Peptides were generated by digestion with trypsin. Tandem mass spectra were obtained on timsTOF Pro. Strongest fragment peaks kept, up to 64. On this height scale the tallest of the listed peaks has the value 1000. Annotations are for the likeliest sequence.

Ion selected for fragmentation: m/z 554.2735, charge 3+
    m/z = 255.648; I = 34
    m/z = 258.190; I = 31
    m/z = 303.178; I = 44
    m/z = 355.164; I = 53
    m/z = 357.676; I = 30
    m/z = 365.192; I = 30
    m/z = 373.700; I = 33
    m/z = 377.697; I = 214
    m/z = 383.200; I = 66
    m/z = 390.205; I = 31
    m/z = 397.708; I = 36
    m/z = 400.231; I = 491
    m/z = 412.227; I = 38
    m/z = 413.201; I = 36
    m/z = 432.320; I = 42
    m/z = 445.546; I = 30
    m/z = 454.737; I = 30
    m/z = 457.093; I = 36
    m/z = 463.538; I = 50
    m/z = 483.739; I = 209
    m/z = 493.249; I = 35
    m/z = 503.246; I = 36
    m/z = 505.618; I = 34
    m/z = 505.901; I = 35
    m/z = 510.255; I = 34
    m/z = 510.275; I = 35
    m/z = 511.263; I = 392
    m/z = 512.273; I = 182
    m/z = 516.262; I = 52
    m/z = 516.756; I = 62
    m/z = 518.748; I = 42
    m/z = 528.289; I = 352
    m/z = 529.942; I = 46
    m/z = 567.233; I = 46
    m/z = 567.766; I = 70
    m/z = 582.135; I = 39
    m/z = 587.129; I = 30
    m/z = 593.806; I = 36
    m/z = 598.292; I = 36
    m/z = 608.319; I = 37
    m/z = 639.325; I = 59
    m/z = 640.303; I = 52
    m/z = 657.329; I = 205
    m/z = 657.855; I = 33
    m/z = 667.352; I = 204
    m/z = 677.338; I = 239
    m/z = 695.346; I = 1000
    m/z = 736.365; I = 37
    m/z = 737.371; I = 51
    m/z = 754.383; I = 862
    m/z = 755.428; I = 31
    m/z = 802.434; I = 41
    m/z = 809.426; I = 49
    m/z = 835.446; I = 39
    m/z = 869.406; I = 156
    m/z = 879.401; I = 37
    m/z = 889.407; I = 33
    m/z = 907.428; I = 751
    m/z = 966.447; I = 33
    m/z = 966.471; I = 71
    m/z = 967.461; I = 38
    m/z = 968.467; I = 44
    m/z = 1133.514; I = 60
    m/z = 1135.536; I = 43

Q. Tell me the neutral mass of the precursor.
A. Evaluating 3 × (m/z − 1.00728) gives 1659.799 Da.

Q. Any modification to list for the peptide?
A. None.

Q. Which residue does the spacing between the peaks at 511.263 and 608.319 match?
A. The gap amounts to 97.056; the matching residue is proline (P) at residue mass 97.053.

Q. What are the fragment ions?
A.
303.178,y3
400.231,y4
528.289,y5
657.329,y6
754.383,y7
377.697,y7^2
869.406,y8
966.471,y9
483.739,y9^2
640.303,y12^2
511.263,b5
608.319,b6
695.346,b7
907.428,b9
1133.514,b11
383.200,y4-17
639.325,y6-18
736.365,y7-18
737.371,y7-17
518.748,y10-17^2
365.192,b4-17
493.249,b5-18
677.338,b7-18
889.407,b9-18
667.352,a7
355.164,internal-PEQ

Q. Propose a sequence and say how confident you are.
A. AGRPEPSPDPEQPAGR, 99%